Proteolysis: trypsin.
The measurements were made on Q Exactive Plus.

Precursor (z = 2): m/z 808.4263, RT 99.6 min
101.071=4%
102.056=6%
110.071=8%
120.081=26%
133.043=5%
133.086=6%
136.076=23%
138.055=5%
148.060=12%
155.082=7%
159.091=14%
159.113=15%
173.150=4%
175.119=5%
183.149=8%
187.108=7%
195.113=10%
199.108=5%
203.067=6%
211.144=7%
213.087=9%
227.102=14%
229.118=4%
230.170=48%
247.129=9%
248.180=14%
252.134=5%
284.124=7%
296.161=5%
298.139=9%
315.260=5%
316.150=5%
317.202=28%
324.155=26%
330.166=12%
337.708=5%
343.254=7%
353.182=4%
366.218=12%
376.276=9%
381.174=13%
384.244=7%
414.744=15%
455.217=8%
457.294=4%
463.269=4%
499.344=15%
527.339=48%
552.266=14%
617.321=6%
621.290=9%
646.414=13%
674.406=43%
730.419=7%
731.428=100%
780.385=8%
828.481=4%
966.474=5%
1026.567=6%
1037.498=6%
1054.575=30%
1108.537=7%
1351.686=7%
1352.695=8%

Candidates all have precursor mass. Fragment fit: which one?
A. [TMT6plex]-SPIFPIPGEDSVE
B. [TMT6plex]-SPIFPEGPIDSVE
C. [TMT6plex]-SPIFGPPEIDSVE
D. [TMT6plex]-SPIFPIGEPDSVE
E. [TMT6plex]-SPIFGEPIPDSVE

Pick C, [TMT6plex]-SPIFGPPEIDSVE. Count the b and y ions that match: 5 for A, 6 for B, 8 for C, 5 for D and 6 for E.

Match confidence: almost certain
Assignments: 731.428: b5, 527.339: b3, 230.170: whole tag, 674.406: b4, 1054.575: b8, 317.202: b1, 120.081: immonium F, 324.155: internal PPE, 159.113: internal SV-CO, 499.344: a3, 227.102: internal PE, 552.266: internal PPEID, 381.174: internal GPPE, 646.414: a4, 148.060: y1, 195.113: internal PP, 247.129: y2, 455.217: internal PEID, 183.149: internal PI-CO, 155.082: internal GP, 187.108: internal SV, 211.144: internal PI, 102.056: immonium E, 203.067: internal DS, 199.108: internal PE-CO, 252.134: internal GPP, 316.150: y3-H2O, 229.118: y2-H2O, 828.481: b6